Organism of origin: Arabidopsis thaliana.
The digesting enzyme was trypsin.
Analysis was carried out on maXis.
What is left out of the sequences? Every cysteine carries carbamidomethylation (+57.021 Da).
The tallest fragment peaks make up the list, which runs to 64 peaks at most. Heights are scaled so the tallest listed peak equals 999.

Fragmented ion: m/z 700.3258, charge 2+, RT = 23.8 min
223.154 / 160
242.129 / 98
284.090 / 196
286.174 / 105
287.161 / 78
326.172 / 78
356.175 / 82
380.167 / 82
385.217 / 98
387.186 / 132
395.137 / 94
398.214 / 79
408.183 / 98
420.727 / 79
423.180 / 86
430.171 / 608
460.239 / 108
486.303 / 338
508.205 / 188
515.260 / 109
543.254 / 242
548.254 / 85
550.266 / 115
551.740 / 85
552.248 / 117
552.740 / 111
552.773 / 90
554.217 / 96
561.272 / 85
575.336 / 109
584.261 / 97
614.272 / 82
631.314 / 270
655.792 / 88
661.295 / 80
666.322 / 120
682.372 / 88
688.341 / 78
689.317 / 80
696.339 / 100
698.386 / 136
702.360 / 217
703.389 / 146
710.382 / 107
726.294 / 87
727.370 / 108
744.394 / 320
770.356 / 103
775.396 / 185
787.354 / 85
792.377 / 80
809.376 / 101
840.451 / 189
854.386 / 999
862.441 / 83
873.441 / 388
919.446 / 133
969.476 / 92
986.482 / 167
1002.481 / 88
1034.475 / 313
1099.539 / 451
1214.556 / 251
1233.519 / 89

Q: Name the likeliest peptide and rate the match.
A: NADPEEINSSAPR
P(correct): 99%

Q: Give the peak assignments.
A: {"y6+": 631.314, "y7+": 744.394, "y8+": 873.441, "y9+": 1002.481, "y10+": 1099.539, "y10++": 550.266, "y11+": 1214.556, "y7-NH3+": 727.370, "b3-NH3+": 284.090}

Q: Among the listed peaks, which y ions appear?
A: y6, y7, y8, y9, y10 and y11.

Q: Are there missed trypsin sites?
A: No.

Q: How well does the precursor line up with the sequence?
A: Compared with the calculated m/z (700.3260), the error amounts to -0.3 ppm.

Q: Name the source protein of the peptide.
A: B3 domain-containing transcription factor VRN1 (VRN1, Q8L3W1), residues 189 to 201 (other genes whose proteins hold it: 1).